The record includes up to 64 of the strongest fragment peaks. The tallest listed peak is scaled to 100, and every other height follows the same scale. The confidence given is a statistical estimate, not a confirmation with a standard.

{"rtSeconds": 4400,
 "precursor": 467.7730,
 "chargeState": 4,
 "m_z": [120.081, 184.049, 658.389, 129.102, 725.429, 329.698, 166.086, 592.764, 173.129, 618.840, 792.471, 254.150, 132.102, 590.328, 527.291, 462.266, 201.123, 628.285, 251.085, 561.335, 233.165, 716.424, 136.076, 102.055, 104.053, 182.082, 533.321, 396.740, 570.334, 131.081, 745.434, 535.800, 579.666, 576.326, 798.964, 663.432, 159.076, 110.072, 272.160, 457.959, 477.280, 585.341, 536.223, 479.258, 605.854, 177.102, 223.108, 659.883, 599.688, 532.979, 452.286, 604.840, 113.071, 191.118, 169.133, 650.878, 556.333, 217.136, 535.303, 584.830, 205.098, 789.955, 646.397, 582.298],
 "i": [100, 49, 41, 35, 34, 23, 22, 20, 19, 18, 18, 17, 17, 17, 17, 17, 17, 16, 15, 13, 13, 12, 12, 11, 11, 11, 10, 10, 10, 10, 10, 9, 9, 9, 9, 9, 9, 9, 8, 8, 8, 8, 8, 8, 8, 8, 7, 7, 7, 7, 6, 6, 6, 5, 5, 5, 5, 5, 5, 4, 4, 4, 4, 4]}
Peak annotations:
102.06: imm. E
120.08: imm. F
131.08: a2
132.10: y1
159.08: b2
201.12: y2-H2O
254.15: b3-H2O
272.16: b3
329.70: y6(2+)
462.27: y4
527.29: internal-PVRSS
532.98: y14(3+)
561.34: y5
579.67: b16(3+)
599.69: y16(3+)
605.85: b11(2+)
658.39: y6
663.43: internal-PKRPAL
716.42: y13-H2O(2+)
725.43: y13(2+)
789.96: y14-H2O(2+)
798.96: y14(2+)
Candidates:
1. ASLFPKRPALEPVRSSL [99%]
PTMs: none; Calculated monoisotopic mass: 1867.0680 Da; Precursor mass error: -2.7 ppm; Source protein: ARF GTPase-activating protein GIT1 (GIT1, Q9Y2X7); Residues: 686-702; Organism: Homo sapiens; Precursor neutral mass: 1867.063 Da; Residues whose order the peaks leave open: P5-E11, R14-S16

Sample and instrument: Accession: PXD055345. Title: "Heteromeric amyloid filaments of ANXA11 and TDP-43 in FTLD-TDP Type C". The sample derives from Homo sapiens. Conditions of this sample: material: prefrontal cortex, sarkosyl-insoluble filament extract; clinical group: FTLD-TDP type C; extract: sarkosyl-insoluble, chymotrypsin digest; fraction: 3. Digestion: chymotrypsin. Instrument and fragmentation method: Q Exactive Plus, HCD.